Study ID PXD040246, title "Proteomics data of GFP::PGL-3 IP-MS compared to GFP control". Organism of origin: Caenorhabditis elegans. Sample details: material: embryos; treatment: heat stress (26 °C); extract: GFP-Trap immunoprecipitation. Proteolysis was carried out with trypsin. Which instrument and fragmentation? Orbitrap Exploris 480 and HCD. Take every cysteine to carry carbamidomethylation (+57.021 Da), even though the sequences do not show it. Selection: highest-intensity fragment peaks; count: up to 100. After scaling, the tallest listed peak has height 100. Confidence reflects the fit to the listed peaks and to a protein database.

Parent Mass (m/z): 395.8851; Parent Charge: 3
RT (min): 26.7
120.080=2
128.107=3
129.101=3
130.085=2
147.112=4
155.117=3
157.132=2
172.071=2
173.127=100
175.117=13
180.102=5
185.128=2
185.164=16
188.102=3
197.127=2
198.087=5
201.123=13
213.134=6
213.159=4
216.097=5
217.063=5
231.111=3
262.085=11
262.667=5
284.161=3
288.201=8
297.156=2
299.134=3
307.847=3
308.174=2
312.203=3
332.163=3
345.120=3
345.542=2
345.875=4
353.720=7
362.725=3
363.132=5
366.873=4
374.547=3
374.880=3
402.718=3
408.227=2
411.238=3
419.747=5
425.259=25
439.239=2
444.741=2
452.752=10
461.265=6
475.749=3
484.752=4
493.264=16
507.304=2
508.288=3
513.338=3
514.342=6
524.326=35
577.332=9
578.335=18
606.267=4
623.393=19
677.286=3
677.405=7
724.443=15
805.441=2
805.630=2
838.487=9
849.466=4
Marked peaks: 175.117 [y1 +R]; 288.201 [y2 +L]; 425.259 [y3 +H]; 213.134 [y3 2+]; 524.326 [y4 +V]; 262.667 [y4 2+]; 623.393 [y5 +V]; 312.203 [y5 2+]; 724.443 [y6 +T]; 362.725 [y6 2+]; 838.487 [y7 +N]; 419.747 [y7 2+]; 493.264 [y8 2+ +M(+15.99)]; 366.873 [y9 3+ +L]; 201.123 [b2 +SL]; 408.227 [y3-NH3]; 507.304 [y4-NH3]; 353.720 [y6-H2O 2+]; 411.238 [y7-NH3 2+]; 461.265 [y8-CH4SO 2+]; 484.752 [y8-NH3 2+]; 284.161 [b3-CH4SO]; 173.127 [a2]; 374.547 [parent-CH4SO 3+]; 188.102 [internal NT-CO]; 198.087 [internal NT-H2O]; 216.097 [internal NT]; 262.085 [internal M(+15.99)N]; 345.120 [internal M(+15.99)NT-H2O]; 363.132 [internal M(+15.99)NT]; 374.880 [parent-CH4SO 3+ isotope]
Candidate sequences:
1. SLM(+15.99)NTVVHLR - very strong, 99%
Modified residues: oxidation on M3 | Chemical formula: C50H88N16O15S | Monoisotopic mass: 1184.6336 Da | Precursor mass error: -0.1 ppm | Share of listed intensity explained: 69% | Source protein: SWI/SNF chromatin remodeling complex core catalytic subunit swsn-4 (swsn-4, G5EF53) | Protein's organism: Caenorhabditis elegans